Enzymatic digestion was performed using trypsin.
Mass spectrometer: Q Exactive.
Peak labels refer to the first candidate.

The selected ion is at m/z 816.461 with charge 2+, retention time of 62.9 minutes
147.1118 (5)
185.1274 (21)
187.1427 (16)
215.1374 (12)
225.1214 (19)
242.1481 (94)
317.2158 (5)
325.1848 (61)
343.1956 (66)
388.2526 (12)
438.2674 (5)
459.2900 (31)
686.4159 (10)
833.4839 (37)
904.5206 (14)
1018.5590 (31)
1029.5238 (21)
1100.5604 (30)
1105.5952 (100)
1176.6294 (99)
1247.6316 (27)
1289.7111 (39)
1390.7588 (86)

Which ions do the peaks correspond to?
147.1118: y1 +K
317.2158: y3 +AV
388.2526: y4 +A
459.2900: y5 +A
686.4159: y7 +NI
833.4839: y8 +F
904.5206: y9 +A
1018.5590: y10 +N
1105.5952: y11 +S
1176.6294: y12 +A
1289.7111: y13 +L
1390.7588: y14 +T
242.1481: b2 +IQ
343.1956: b3 +T
225.1214: b2-NH3
325.1848: b3-H2O
438.2674: b4-H2O
185.1274: LA internal
187.1427: TL-CO internal
215.1374: TL internal

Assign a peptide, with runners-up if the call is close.
IQTLASNAFNIAAAVK
Probability: 0.99

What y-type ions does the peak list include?
y1, y3, y4, y5, y7, y8, y9, y10, y11, y12, y13 and y14.